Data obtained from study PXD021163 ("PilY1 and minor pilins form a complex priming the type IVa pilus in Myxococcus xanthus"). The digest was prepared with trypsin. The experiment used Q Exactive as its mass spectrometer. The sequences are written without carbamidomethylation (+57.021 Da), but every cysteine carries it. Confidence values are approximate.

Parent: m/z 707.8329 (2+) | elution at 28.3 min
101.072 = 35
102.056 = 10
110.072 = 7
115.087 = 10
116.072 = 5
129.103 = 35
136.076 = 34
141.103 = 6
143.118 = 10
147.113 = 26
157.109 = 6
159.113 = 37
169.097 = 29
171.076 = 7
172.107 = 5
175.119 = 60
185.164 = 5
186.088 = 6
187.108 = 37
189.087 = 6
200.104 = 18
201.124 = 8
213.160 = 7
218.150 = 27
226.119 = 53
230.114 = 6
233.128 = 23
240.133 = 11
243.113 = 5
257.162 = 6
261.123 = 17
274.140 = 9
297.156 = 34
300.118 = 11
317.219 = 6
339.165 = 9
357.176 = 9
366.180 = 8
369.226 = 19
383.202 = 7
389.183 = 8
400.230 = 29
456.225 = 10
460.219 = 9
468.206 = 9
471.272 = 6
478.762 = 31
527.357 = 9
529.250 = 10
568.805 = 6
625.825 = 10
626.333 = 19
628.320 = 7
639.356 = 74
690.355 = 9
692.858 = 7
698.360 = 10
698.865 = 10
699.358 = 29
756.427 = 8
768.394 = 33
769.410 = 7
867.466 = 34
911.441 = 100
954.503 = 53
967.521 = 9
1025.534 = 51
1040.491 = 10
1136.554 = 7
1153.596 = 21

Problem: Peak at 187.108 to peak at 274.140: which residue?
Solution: A residue mass of 87.032, that of serine (S), matches the observed gap of 87.032.

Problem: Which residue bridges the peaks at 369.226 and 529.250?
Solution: Difference 160.024, in line with cysteine (C) with carbamidomethylation (residue mass 160.031).

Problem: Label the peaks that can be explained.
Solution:
  102.056 Imm-E
  157.109 y1-H2O
  159.113 a2
  169.097 b2-H2O
  175.119 y1
  187.108 b2
  274.140 b3
  357.176 b4-H2O
  369.226 y3
  456.225 y8++
  529.250 y4
  628.320 y5
  699.358 y6
  911.441 y8
  1040.491 y9

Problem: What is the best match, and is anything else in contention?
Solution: SVSTEPDAVCPPR
Confidence in the match: 99%
Competing matches: nothing close
Probable second peptide in the scan: YPQASVEPAAPQR/2 at m/z 707.36, with b2 261.123, b3 389.183, y3 400.230, b4 460.219, y6 639.356, y8 867.466, y9 954.503, y10 1025.534, y11 1153.596